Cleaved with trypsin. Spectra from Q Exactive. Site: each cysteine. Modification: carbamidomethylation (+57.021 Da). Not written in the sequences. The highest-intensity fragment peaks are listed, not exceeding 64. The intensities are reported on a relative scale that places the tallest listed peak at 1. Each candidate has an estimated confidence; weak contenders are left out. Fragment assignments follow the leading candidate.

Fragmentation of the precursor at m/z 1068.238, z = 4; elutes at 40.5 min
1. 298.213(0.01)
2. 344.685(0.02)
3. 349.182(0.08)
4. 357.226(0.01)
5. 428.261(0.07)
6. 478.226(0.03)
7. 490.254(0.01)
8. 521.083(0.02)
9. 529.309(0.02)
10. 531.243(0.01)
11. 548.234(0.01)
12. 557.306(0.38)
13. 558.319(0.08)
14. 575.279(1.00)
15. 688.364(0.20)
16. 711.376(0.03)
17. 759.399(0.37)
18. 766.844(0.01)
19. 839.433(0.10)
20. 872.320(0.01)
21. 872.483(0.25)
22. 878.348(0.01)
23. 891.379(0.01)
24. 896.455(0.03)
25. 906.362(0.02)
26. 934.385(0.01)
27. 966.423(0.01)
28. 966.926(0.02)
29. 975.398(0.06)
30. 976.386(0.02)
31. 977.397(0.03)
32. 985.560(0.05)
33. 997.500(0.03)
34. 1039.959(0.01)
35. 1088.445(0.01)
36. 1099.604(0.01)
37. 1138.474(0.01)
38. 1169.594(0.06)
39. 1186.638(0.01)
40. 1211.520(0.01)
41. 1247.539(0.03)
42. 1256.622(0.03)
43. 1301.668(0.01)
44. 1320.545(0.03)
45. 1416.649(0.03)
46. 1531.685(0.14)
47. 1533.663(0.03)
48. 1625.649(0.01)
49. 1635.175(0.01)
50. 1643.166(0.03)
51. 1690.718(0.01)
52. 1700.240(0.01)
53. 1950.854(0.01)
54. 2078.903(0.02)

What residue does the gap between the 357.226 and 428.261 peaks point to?
It works out to 71.035, which fits alanine (A) (residue mass 71.037).

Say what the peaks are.
y(3) +SSR = 349.182, y(4) +E = 478.226, y(5) +P = 575.279, y(6) +I = 688.364, y(6)^2 = 344.685, y(7) +A = 759.399, y(8) +L = 872.483, y(9) +L = 985.560, y(10) +N = 1099.604, y(11) +S = 1186.638, y(12) +D = 1301.668, b(3) +RSL = 357.226, b(4) +A = 428.261, b(5) +E = 557.306, b(7) +PG = 711.376, b(8) +Q = 839.433, b(9) +G = 896.455, b(10) +T = 997.500, b(12) +AT = 1169.594, b(13) +S = 1256.622, b(14) +C = 1416.649, b(15) +D = 1531.685, b(20) = 2078.903, b(20)^2 = 1039.959, b(23)^2 +SQQ = 1211.520, b(31)^2 = 1643.166, b(10)-H2O^2 = 490.254, b(19)-H2O^2 = 966.423, b(19)-NH3^2 = 966.926, b(29)-H2O^2 = 1533.663, b(32)-H2O^2 = 1690.718, a(5) = 529.309, internal LLA = 298.213, internal PSSFE = 548.234

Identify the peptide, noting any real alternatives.
RSLAEPGQGTATSCDPSSFESQQATCNTDSNLLAIPESSR
Match probability: 99%
Next best: -